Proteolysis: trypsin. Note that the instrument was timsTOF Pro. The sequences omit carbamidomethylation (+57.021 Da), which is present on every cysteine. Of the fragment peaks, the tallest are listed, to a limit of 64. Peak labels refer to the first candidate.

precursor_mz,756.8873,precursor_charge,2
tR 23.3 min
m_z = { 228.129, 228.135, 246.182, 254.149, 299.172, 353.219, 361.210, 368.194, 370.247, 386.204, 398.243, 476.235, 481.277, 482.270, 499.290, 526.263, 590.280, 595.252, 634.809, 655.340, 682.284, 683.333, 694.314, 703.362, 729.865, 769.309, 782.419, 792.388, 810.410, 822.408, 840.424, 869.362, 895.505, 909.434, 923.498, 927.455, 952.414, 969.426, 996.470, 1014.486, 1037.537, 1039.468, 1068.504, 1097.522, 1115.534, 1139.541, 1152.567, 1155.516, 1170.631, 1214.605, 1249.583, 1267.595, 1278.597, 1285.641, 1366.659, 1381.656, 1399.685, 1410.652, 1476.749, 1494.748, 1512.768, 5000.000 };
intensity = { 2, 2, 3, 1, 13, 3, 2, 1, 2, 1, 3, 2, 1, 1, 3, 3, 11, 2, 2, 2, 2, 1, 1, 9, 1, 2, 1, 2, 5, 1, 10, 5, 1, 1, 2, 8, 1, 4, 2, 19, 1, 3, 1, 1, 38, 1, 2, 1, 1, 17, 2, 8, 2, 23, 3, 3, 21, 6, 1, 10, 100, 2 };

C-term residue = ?
Lysine, symbol K.

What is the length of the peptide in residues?
14 residues long.

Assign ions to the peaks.
mz,ion
246.182,y2+
361.210,y3+
476.235,y4+
590.280,y5+
703.362,y6+
840.424,y7+
927.455,y8+
1014.486,y9+
1115.534,y10+
1214.605,y11+
1285.641,y12+
1399.685,y13+
228.135,b2+
299.172,b3+
398.243,b4+
499.290,b5+
810.410,b8+
923.498,b9+
1037.537,b10+
1152.567,b11+
1267.595,b12+
1366.659,b13+
822.408,y7-H2O+
996.470,y9-H2O+
1097.522,y10-H2O+
634.809,y12-NH3++
481.277,b5-H2O+
655.340,b7-H2O+
1249.583,b12-H2O+
370.247,a4+
782.419,a8+
895.505,a9+
1512.768,p+
386.204,internal NAVT

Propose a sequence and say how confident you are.
INAVTSSHINDDVK
Reliability: confident

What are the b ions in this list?
b2, b3, b4, b5, b8, b9, b10, b11, b12 and b13.